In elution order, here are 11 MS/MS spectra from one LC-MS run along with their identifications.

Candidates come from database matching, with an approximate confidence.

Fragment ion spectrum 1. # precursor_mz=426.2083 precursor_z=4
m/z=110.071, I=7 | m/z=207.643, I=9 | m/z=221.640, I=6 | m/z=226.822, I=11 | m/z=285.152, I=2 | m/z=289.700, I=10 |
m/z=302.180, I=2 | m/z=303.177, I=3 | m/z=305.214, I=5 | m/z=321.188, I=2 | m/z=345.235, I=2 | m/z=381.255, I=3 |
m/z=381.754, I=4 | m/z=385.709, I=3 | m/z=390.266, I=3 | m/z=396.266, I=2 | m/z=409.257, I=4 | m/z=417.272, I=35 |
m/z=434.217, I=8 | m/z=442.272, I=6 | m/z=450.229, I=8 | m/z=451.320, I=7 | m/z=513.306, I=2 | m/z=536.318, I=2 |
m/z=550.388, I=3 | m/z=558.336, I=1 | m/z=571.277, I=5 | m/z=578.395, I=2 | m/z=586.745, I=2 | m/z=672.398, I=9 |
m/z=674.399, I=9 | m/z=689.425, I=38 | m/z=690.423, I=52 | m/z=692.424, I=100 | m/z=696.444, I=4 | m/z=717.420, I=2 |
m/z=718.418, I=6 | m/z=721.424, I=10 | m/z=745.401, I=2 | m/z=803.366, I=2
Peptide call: (tmtpro)-HAQEEMTHMQR - fairly high
Chemical formula: C63[13C]7H113N21[15N]2O22S2
Peaks accounted for:
m/z=110.071, I=7 immonium H | m/z=207.643, I=9 ? | m/z=221.640, I=6 b1++ | m/z=226.822, I=11 ? | m/z=285.152, I=2 ? | m/z=289.700, I=10 ? |
m/z=302.180, I=2 ? | m/z=303.177, I=3 y2 | m/z=305.214, I=5 cleaved tag | m/z=321.188, I=2 b3++ | m/z=345.235, I=2 ? | m/z=381.255, I=3 ? |
m/z=381.754, I=4 ? | m/z=385.709, I=3 b4++ | m/z=390.266, I=3 ? | m/z=396.266, I=2 ? | m/z=409.257, I=4 ? | m/z=417.272, I=35 ? |
m/z=434.217, I=8 y3 | m/z=442.272, I=6 b1 | m/z=450.229, I=8 b5++ | m/z=451.320, I=7 ? | m/z=513.306, I=2 b2 | m/z=536.318, I=2 ? |
m/z=550.388, I=3 ? | m/z=558.336, I=1 ? | m/z=571.277, I=5 y4 | m/z=578.395, I=2 ? | m/z=586.745, I=2 y9-NH3++ | m/z=672.398, I=9 ? |
m/z=674.399, I=9 ? | m/z=689.425, I=38 ? | m/z=690.423, I=52 ? | m/z=692.424, I=100 ? | m/z=696.444, I=4 ? | m/z=717.420, I=2 ? |
m/z=718.418, I=6 ? | m/z=721.424, I=10 ? | m/z=745.401, I=2 ? | m/z=803.366, I=2 y6

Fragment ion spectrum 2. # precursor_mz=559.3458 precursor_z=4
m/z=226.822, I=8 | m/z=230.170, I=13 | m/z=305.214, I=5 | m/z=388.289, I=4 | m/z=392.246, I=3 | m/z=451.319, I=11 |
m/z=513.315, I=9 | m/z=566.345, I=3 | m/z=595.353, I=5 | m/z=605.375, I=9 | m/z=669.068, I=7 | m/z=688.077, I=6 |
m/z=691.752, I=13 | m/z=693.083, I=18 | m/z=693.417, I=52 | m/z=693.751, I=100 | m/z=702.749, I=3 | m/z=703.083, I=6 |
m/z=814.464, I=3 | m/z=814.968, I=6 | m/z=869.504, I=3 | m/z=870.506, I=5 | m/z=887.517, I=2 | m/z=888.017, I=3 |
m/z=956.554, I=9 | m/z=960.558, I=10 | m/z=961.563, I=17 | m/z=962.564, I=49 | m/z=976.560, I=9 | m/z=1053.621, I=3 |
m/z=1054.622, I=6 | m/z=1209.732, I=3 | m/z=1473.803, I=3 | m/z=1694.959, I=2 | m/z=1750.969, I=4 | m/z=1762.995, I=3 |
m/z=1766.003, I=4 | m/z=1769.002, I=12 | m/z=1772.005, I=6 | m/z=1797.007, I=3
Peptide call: (tmtpro)-SGSGK(tmtpro)PNK(tmtpro)DK(tmtpro) - fairly high
Chemical formula: C73[13C]28H172N18[15N]8O28
Peaks accounted for:
m/z=226.822, I=8 ? | m/z=230.170, I=13 ? | m/z=305.214, I=5 cleaved tag | m/z=388.289, I=4 ? | m/z=392.246, I=3 b1 | m/z=451.319, I=11 y1 |
m/z=513.315, I=9 b5++ | m/z=566.345, I=3 y2 | m/z=595.353, I=5 b9+++ | m/z=605.375, I=9 y5++ | m/z=669.068, I=7 ? | m/z=688.077, I=6 ? |
m/z=691.752, I=13 ? | m/z=693.083, I=18 ? | m/z=693.417, I=52 ? | m/z=693.751, I=100 ? | m/z=702.749, I=3 ? | m/z=703.083, I=6 ? |
m/z=814.464, I=3 ? | m/z=814.968, I=6 ? | m/z=869.504, I=3 ? | m/z=870.506, I=5 ? | m/z=887.517, I=2 ? | m/z=888.017, I=3 ? |
m/z=956.554, I=9 ? | m/z=960.558, I=10 ? | m/z=961.563, I=17 ? | m/z=962.564, I=49 ? | m/z=976.560, I=9 ? | m/z=1053.621, I=3 ? |
m/z=1054.622, I=6 ? | m/z=1209.732, I=3 y5 | m/z=1473.803, I=3 ? | m/z=1694.959, I=2 ? | m/z=1750.969, I=4 ? | m/z=1762.995, I=3 ? |
m/z=1766.003, I=4 ? | m/z=1769.002, I=12 ? | m/z=1772.005, I=6 ? | m/z=1797.007, I=3 ?

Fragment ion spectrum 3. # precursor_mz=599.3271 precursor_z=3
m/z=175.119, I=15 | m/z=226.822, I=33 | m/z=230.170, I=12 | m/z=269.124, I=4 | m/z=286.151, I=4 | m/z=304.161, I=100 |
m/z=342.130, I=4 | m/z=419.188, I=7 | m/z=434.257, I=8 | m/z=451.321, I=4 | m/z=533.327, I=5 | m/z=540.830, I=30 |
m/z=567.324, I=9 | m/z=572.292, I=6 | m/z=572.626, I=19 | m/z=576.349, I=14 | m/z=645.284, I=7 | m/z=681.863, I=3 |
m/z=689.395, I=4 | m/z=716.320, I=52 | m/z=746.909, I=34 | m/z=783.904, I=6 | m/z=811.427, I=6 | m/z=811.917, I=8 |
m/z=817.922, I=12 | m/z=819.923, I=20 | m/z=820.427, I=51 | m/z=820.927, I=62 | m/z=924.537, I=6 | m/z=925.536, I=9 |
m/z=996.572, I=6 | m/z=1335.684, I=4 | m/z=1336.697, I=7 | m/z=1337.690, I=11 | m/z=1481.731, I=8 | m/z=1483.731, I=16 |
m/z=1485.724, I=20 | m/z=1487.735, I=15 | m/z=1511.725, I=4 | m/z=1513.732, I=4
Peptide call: (tmtpro)-EVK(tmtpro)DAPEDER - high
Chemical formula: C64[13C]14H128N16[15N]4O27
Peaks accounted for:
m/z=175.119, I=15 y1 | m/z=226.822, I=33 ? | m/z=230.170, I=12 ? | m/z=269.124, I=4 ? | m/z=286.151, I=4 y2-H2O | m/z=304.161, I=100 y2 |
m/z=342.130, I=4 PED internal | m/z=419.188, I=7 y3 | m/z=434.257, I=8 b1 | m/z=451.321, I=4 ? | m/z=533.327, I=5 b2 | m/z=540.830, I=30 b4++ |
m/z=567.324, I=9 ? | m/z=572.292, I=6 ? | m/z=572.626, I=19 ? | m/z=576.349, I=14 b5++ | m/z=645.284, I=7 y5 | m/z=681.863, I=3 y9++ |
m/z=689.395, I=4 b7++ | m/z=716.320, I=52 y6 | m/z=746.909, I=34 b8++ | m/z=783.904, I=6 ? | m/z=811.427, I=6 b9++ | m/z=811.917, I=8 ? |
m/z=817.922, I=12 ? | m/z=819.923, I=20 ? | m/z=820.427, I=51 ? | m/z=820.927, I=62 ? | m/z=924.537, I=6 ? | m/z=925.536, I=9 ? |
m/z=996.572, I=6 ? | m/z=1335.684, I=4 ? | m/z=1336.697, I=7 ? | m/z=1337.690, I=11 ? | m/z=1481.731, I=8 ? | m/z=1483.731, I=16 ? |
m/z=1485.724, I=20 ? | m/z=1487.735, I=15 ? | m/z=1511.725, I=4 ? | m/z=1513.732, I=4 ?

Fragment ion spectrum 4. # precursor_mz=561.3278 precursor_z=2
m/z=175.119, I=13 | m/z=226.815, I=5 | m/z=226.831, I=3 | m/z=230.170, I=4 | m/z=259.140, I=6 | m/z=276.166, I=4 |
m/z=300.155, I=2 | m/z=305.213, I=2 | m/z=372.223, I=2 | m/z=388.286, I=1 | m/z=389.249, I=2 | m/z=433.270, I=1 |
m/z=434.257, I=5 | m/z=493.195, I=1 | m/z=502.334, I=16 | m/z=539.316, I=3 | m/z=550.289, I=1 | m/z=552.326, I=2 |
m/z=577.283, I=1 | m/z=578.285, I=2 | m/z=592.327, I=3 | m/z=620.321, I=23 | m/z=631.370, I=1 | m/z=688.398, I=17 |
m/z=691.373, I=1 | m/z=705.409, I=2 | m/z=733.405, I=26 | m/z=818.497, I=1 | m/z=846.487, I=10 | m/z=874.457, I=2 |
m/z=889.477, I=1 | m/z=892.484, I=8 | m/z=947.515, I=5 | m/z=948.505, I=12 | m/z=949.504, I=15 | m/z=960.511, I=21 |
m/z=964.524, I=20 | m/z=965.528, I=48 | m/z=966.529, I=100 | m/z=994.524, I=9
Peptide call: (tmtpro)-EGELITR - high
Chemical formula: C42[13C]7H85N11[15N]2O16
Peaks accounted for:
m/z=175.119, I=13 y1 | m/z=226.815, I=5 ? | m/z=226.831, I=3 ? | m/z=230.170, I=4 ? | m/z=259.140, I=6 y2-NH3 | m/z=276.166, I=4 y2 |
m/z=300.155, I=2 GEL internal | m/z=305.213, I=2 cleaved tag | m/z=372.223, I=2 y3-NH3 | m/z=388.286, I=1 ? | m/z=389.249, I=2 y3 | m/z=433.270, I=1 ? |
m/z=434.257, I=5 b1 | m/z=493.195, I=1 ? | m/z=502.334, I=16 y4 | m/z=539.316, I=3 ? | m/z=550.289, I=1 ? | m/z=552.326, I=2 prec-H2O++ |
m/z=577.283, I=1 ? | m/z=578.285, I=2 ? | m/z=592.327, I=3 a3 | m/z=620.321, I=23 b3 | m/z=631.370, I=1 y5 | m/z=688.398, I=17 y6 |
m/z=691.373, I=1 ? | m/z=705.409, I=2 a4 | m/z=733.405, I=26 b4 | m/z=818.497, I=1 a5 | m/z=846.487, I=10 b5 | m/z=874.457, I=2 ? |
m/z=889.477, I=1 ? | m/z=892.484, I=8 ? | m/z=947.515, I=5 ? | m/z=948.505, I=12 ? | m/z=949.504, I=15 ? | m/z=960.511, I=21 ? |
m/z=964.524, I=20 ? | m/z=965.528, I=48 ? | m/z=966.529, I=100 ? | m/z=994.524, I=9 ?

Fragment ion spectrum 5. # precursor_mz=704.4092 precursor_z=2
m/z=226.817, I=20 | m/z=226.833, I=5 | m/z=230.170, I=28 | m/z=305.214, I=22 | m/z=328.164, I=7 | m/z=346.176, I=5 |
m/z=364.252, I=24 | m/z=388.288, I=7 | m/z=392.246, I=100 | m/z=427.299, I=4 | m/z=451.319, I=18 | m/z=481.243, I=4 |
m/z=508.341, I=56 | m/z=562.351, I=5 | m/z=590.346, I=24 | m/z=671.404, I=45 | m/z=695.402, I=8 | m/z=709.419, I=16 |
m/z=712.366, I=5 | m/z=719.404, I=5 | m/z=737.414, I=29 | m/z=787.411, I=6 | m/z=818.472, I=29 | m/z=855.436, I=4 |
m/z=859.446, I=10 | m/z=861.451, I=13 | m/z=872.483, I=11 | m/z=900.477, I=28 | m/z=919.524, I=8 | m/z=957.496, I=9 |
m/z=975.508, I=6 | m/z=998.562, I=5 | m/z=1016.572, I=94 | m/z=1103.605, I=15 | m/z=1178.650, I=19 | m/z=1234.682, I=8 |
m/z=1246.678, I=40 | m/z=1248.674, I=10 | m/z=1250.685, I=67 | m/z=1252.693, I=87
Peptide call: (tmtpro)-SPTFYGK(tmtpro) - high
Chemical formula: C54[13C]14H104N10[15N]4O17
Peaks accounted for:
m/z=226.817, I=20 ? | m/z=226.833, I=5 ? | m/z=230.170, I=28 ? | m/z=305.214, I=22 cleaved tag | m/z=328.164, I=7 PTF-H2O internal | m/z=346.176, I=5 PTF internal |
m/z=364.252, I=24 a1 | m/z=388.288, I=7 ? | m/z=392.246, I=100 b1 | m/z=427.299, I=4 ? | m/z=451.319, I=18 y1 | m/z=481.243, I=4 ? |
m/z=508.341, I=56 y2 | m/z=562.351, I=5 a3 | m/z=590.346, I=24 b3 | m/z=671.404, I=45 y3 | m/z=695.402, I=8 prec-H2O++ | m/z=709.419, I=16 a4 |
m/z=712.366, I=5 ? | m/z=719.404, I=5 b4-H2O | m/z=737.414, I=29 b4 | m/z=787.411, I=6 ? | m/z=818.472, I=29 y4 | m/z=855.436, I=4 ? |
m/z=859.446, I=10 ? | m/z=861.451, I=13 ? | m/z=872.483, I=11 a5 | m/z=900.477, I=28 b5 | m/z=919.524, I=8 y5 | m/z=957.496, I=9 b6 |
m/z=975.508, I=6 ? | m/z=998.562, I=5 y6-H2O | m/z=1016.572, I=94 y6 | m/z=1103.605, I=15 ? | m/z=1178.650, I=19 ? | m/z=1234.682, I=8 ? |
m/z=1246.678, I=40 ? | m/z=1248.674, I=10 ? | m/z=1250.685, I=67 ? | m/z=1252.693, I=87 ?

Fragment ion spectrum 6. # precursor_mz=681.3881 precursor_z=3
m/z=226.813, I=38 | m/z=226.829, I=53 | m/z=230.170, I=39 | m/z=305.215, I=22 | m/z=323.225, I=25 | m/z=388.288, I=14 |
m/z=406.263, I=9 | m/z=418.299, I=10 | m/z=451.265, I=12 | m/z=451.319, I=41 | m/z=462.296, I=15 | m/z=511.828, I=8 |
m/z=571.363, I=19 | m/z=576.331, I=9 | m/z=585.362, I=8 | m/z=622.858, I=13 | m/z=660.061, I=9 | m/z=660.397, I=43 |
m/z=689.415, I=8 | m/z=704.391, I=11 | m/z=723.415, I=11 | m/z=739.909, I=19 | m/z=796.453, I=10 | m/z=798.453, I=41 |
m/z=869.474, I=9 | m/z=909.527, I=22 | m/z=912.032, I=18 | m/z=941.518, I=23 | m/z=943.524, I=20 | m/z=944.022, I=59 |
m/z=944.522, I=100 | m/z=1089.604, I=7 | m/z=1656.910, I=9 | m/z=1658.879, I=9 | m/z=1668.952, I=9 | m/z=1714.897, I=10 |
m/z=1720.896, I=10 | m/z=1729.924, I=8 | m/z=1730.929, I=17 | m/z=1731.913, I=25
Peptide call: (tmtpro)-TQYK(tmtpro)DYAILYR - fairly high
Chemical formula: C83[13C]14H150N18[15N]4O25
Peaks accounted for:
m/z=226.813, I=38 ? | m/z=226.829, I=53 ? | m/z=230.170, I=39 ? | m/z=305.215, I=22 cleaved tag | m/z=323.225, I=25 ? | m/z=388.288, I=14 ? |
m/z=406.263, I=9 b1 | m/z=418.299, I=10 ? | m/z=451.265, I=12 y3 | m/z=451.319, I=41 ? | m/z=462.296, I=15 ? | m/z=511.828, I=8 ? |
m/z=571.363, I=19 ? | m/z=576.331, I=9 ? | m/z=585.362, I=8 ? | m/z=622.858, I=13 b5++ | m/z=660.061, I=9 ? | m/z=660.397, I=43 ? |
m/z=689.415, I=8 ? | m/z=704.391, I=11 b6++ | m/z=723.415, I=11 ? | m/z=739.909, I=19 b7++ | m/z=796.453, I=10 b8++ | m/z=798.453, I=41 y6 |
m/z=869.474, I=9 ? | m/z=909.527, I=22 ? | m/z=912.032, I=18 ? | m/z=941.518, I=23 ? | m/z=943.524, I=20 ? | m/z=944.022, I=59 ? |
m/z=944.522, I=100 ? | m/z=1089.604, I=7 ? | m/z=1656.910, I=9 ? | m/z=1658.879, I=9 ? | m/z=1668.952, I=9 ? | m/z=1714.897, I=10 ? |
m/z=1720.896, I=10 ? | m/z=1729.924, I=8 ? | m/z=1730.929, I=17 ? | m/z=1731.913, I=25 ?

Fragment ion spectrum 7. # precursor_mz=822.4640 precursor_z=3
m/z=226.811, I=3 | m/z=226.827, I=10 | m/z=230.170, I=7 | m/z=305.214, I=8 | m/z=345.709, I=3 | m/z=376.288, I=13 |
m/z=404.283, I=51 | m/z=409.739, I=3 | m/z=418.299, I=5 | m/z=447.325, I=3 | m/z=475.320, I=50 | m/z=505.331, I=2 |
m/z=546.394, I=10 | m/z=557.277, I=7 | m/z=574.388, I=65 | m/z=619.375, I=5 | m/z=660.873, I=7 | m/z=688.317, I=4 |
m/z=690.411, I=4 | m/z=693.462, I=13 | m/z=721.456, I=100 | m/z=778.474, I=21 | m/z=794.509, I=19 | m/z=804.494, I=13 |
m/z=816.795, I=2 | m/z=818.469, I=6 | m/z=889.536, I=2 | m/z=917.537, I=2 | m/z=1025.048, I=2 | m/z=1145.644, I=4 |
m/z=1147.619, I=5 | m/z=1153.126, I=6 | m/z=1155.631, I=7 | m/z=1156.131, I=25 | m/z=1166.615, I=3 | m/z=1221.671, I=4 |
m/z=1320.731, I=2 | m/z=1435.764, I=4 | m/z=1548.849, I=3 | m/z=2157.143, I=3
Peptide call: (tmtpro)-LSNAQVIDVTK(tmtpro)MPNNGR - fairly high
Chemical formula: C93[13C]14H183N27[15N]4O32S
Peaks accounted for:
m/z=226.811, I=3 ? | m/z=226.827, I=10 ? | m/z=230.170, I=7 ? | m/z=305.214, I=8 cleaved tag | m/z=345.709, I=3 ? | m/z=376.288, I=13 ? |
m/z=404.283, I=51 ? | m/z=409.739, I=3 ? | m/z=418.299, I=5 b1 | m/z=447.325, I=3 ? | m/z=475.320, I=50 ? | m/z=505.331, I=2 b2 |
m/z=546.394, I=10 ? | m/z=557.277, I=7 y5 | m/z=574.388, I=65 ? | m/z=619.375, I=5 b3 | m/z=660.873, I=7 y9++ | m/z=688.317, I=4 y6 |
m/z=690.411, I=4 b4 | m/z=693.462, I=13 ? | m/z=721.456, I=100 ? | m/z=778.474, I=21 ? | m/z=794.509, I=19 ? | m/z=804.494, I=13 ? |
m/z=816.795, I=2 prec-NH3+++ | m/z=818.469, I=6 b5 | m/z=889.536, I=2 b11++ | m/z=917.537, I=2 b6 | m/z=1025.048, I=2 ? | m/z=1145.644, I=4 b8 |
m/z=1147.619, I=5 ? | m/z=1153.126, I=6 ? | m/z=1155.631, I=7 ? | m/z=1156.131, I=25 ? | m/z=1166.615, I=3 ? | m/z=1221.671, I=4 y8 |
m/z=1320.731, I=2 y9 | m/z=1435.764, I=4 y10 | m/z=1548.849, I=3 y11 | m/z=2157.143, I=3 ?

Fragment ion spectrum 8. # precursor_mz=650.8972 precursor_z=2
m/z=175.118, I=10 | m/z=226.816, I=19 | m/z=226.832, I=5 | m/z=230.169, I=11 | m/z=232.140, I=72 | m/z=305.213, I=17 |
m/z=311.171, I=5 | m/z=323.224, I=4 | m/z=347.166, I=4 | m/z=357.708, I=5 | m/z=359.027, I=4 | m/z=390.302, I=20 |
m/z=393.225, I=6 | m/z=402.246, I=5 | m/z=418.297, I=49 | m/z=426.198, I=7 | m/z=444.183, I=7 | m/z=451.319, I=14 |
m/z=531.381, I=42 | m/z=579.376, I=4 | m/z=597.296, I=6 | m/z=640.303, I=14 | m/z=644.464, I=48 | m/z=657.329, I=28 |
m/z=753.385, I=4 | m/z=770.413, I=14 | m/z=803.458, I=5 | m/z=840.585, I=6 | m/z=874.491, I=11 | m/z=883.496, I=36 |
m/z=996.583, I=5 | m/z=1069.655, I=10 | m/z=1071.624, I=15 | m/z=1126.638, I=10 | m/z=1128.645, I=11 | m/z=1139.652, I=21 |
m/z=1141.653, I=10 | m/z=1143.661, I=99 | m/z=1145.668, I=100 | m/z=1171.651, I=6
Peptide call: (tmtpro)-IILPVNDGR - high
Chemical formula: C52[13C]7H102N14[15N]2O16
Peaks accounted for:
m/z=175.118, I=10 y1 | m/z=226.816, I=19 ? | m/z=226.832, I=5 ? | m/z=230.169, I=11 ? | m/z=232.140, I=72 y2 | m/z=305.213, I=17 cleaved tag |
m/z=311.171, I=5 PVN internal | m/z=323.224, I=4 ? | m/z=347.166, I=4 y3 | m/z=357.708, I=5 ? | m/z=359.027, I=4 ? | m/z=390.302, I=20 a1 |
m/z=393.225, I=6 ? | m/z=402.246, I=5 ? | m/z=418.297, I=49 b1 | m/z=426.198, I=7 PVND internal | m/z=444.183, I=7 y4-NH3 | m/z=451.319, I=14 ? |
m/z=531.381, I=42 b2 | m/z=579.376, I=4 ? | m/z=597.296, I=6 ? | m/z=640.303, I=14 y6-NH3 | m/z=644.464, I=48 b3 | m/z=657.329, I=28 y6 |
m/z=753.385, I=4 y7-NH3 | m/z=770.413, I=14 y7 | m/z=803.458, I=5 ? | m/z=840.585, I=6 b5 | m/z=874.491, I=11 ? | m/z=883.496, I=36 y8 |
m/z=996.583, I=5 ? | m/z=1069.655, I=10 b7 | m/z=1071.624, I=15 ? | m/z=1126.638, I=10 ? | m/z=1128.645, I=11 ? | m/z=1139.652, I=21 ? |
m/z=1141.653, I=10 ? | m/z=1143.661, I=99 ? | m/z=1145.668, I=100 ? | m/z=1171.651, I=6 ?

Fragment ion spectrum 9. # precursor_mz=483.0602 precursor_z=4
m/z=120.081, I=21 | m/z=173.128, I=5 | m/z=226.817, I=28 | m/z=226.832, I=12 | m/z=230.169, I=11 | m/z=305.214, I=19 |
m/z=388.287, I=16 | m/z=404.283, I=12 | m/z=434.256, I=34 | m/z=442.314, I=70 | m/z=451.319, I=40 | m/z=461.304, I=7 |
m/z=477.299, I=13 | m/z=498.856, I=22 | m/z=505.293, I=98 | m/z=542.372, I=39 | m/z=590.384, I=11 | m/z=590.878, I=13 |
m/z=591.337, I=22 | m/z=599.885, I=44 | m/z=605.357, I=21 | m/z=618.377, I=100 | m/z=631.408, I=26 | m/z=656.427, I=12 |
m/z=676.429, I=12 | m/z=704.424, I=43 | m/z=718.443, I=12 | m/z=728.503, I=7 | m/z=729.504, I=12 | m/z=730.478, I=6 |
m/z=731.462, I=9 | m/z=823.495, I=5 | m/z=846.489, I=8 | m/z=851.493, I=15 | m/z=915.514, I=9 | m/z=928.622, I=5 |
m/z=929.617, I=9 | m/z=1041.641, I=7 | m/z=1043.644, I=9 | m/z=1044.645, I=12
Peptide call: (tmtpro)-EALLDSLK(tmtpro)K(tmtpro) - high
Chemical formula: C69[13C]21H156N14[15N]6O24
Peaks accounted for:
m/z=120.081, I=21 ? | m/z=173.128, I=5 ? | m/z=226.817, I=28 ? | m/z=226.832, I=12 ? | m/z=230.169, I=11 ? | m/z=305.214, I=19 cleaved tag |
m/z=388.287, I=16 ? | m/z=404.283, I=12 ? | m/z=434.256, I=34 b1 | m/z=442.314, I=70 y2++ | m/z=451.319, I=40 y1 | m/z=461.304, I=7 ? |
m/z=477.299, I=13 a2 | m/z=498.856, I=22 y3++ | m/z=505.293, I=98 b2 | m/z=542.372, I=39 y4++ | m/z=590.384, I=11 a3 | m/z=590.878, I=13 y5-H2O++ |
m/z=591.337, I=22 ? | m/z=599.885, I=44 y5++ | m/z=605.357, I=21 ? | m/z=618.377, I=100 b3 | m/z=631.408, I=26 ? | m/z=656.427, I=12 y6++ |
m/z=676.429, I=12 ? | m/z=704.424, I=43 ? | m/z=718.443, I=12 ? | m/z=728.503, I=7 ? | m/z=729.504, I=12 ? | m/z=730.478, I=6 ? |
m/z=731.462, I=9 b4 | m/z=823.495, I=5 ? | m/z=846.489, I=8 b5 | m/z=851.493, I=15 ? | m/z=915.514, I=9 b6-H2O | m/z=928.622, I=5 ? |
m/z=929.617, I=9 ? | m/z=1041.641, I=7 ? | m/z=1043.644, I=9 ? | m/z=1044.645, I=12 ?

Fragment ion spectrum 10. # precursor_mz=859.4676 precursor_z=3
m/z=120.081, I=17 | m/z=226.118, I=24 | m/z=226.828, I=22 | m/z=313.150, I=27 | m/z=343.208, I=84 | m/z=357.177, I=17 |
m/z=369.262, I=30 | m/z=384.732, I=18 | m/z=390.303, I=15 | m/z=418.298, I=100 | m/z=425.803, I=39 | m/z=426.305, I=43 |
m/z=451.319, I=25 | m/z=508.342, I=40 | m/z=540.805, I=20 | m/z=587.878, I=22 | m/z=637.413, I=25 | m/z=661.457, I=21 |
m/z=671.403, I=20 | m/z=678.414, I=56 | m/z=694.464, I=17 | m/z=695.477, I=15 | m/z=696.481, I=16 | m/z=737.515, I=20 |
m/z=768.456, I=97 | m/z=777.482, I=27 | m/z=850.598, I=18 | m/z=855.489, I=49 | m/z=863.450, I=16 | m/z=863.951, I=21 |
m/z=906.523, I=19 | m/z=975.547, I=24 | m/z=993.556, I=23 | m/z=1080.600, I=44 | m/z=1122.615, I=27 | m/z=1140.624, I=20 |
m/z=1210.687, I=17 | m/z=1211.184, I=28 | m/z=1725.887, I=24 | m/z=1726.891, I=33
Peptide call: (tmtpro)-IPYVESFPTGTPQSPYGK(tmtpro) - high
Chemical formula: C108[13C]14H184N22[15N]4O34
Peaks accounted for:
m/z=120.081, I=17 immonium F | m/z=226.118, I=24 PQ internal | m/z=226.828, I=22 ? | m/z=313.150, I=27 PQS internal | m/z=343.208, I=84 ? | m/z=357.177, I=17 PTGT internal |
m/z=369.262, I=30 ? | m/z=384.732, I=18 y4++ | m/z=390.303, I=15 a1 | m/z=418.298, I=100 b1 | m/z=425.803, I=39 ? | m/z=426.305, I=43 ? |
m/z=451.319, I=25 y1 | m/z=508.342, I=40 y2 | m/z=540.805, I=20 y7++ | m/z=587.878, I=22 ? | m/z=637.413, I=25 ? | m/z=661.457, I=21 ? |
m/z=671.403, I=20 y3 | m/z=678.414, I=56 b3 | m/z=694.464, I=17 ? | m/z=695.477, I=15 ? | m/z=696.481, I=16 ? | m/z=737.515, I=20 ? |
m/z=768.456, I=97 y4 | m/z=777.482, I=27 b4 | m/z=850.598, I=18 ? | m/z=855.489, I=49 y5 | m/z=863.450, I=16 ? | m/z=863.951, I=21 ? |
m/z=906.523, I=19 b5 | m/z=975.547, I=24 b6-H2O | m/z=993.556, I=23 b6 | m/z=1080.600, I=44 y7 | m/z=1122.615, I=27 b7-H2O | m/z=1140.624, I=20 b7 |
m/z=1210.687, I=17 ? | m/z=1211.184, I=28 ? | m/z=1725.887, I=24 ? | m/z=1726.891, I=33 ?

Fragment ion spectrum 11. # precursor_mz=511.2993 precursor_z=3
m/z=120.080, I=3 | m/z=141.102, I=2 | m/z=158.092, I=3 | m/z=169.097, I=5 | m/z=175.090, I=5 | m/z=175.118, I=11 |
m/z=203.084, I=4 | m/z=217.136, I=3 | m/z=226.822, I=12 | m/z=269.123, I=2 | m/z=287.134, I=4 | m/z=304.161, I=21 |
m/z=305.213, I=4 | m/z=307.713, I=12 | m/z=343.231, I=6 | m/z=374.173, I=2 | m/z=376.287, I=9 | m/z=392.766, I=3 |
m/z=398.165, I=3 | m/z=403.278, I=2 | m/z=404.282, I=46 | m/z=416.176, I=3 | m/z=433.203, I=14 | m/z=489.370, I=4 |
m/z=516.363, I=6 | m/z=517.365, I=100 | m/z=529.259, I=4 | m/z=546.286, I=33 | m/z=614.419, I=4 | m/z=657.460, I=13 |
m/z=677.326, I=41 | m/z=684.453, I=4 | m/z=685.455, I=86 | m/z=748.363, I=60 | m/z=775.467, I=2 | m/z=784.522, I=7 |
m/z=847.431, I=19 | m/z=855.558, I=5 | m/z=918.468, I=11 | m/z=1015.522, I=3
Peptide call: (tmtpro)-VLPAVAMLEER - high
Chemical formula: C62[13C]7H119N15[15N]2O19S
Peaks accounted for:
m/z=120.080, I=3 ? | m/z=141.102, I=2 PA-CO internal | m/z=158.092, I=3 y1-NH3 | m/z=169.097, I=5 PA internal | m/z=175.090, I=5 AM-CO internal | m/z=175.118, I=11 y1 |
m/z=203.084, I=4 AM internal | m/z=217.136, I=3 ? | m/z=226.822, I=12 ? | m/z=269.123, I=2 ? | m/z=287.134, I=4 y2-NH3 | m/z=304.161, I=21 y2 |
m/z=305.213, I=4 cleaved tag | m/z=307.713, I=12 ? | m/z=343.231, I=6 ? | m/z=374.173, I=2 MLE internal | m/z=376.287, I=9 a1 | m/z=392.766, I=3 ? |
m/z=398.165, I=3 ? | m/z=403.278, I=2 ? | m/z=404.282, I=46 b1 | m/z=416.176, I=3 y3-NH3 | m/z=433.203, I=14 y3 | m/z=489.370, I=4 a2 |
m/z=516.363, I=6 ? | m/z=517.365, I=100 b2 | m/z=529.259, I=4 y4-NH3 | m/z=546.286, I=33 y4 | m/z=614.419, I=4 b3 | m/z=657.460, I=13 a4 |
m/z=677.326, I=41 y5 | m/z=684.453, I=4 ? | m/z=685.455, I=86 b4 | m/z=748.363, I=60 y6 | m/z=775.467, I=2 ? | m/z=784.522, I=7 b5 |
m/z=847.431, I=19 y7 | m/z=855.558, I=5 b6 | m/z=918.468, I=11 y8 | m/z=1015.522, I=3 y9

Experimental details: Enzyme used for proteolysis: trypsin. The data come from Orbitrap Fusion Lumos.